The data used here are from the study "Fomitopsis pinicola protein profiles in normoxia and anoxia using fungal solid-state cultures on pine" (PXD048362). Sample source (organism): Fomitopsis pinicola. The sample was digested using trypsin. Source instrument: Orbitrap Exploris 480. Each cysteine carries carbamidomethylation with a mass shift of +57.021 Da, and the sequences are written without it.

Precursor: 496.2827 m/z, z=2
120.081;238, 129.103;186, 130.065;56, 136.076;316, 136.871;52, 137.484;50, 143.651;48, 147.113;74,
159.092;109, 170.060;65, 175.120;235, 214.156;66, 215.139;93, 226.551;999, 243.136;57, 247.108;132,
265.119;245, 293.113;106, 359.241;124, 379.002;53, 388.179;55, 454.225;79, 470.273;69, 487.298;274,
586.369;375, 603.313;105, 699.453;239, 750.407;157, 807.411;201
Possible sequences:
1. EYIVQIAR 99%
Formula: C45H74N12O13
Mass error: +1.0 ppm
Bond coverage: 5 of 7
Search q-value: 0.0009
Precursor neutral mass: 990.551 Da
Order taken from the database: E1-Y2, I6-A7
Fragment ions:
136.076 imm. Y
175.120 y1
265.119 a2
293.113 b2
359.241 y3
470.273 y4-NH3
487.298 y4
586.369 y5
699.453 y6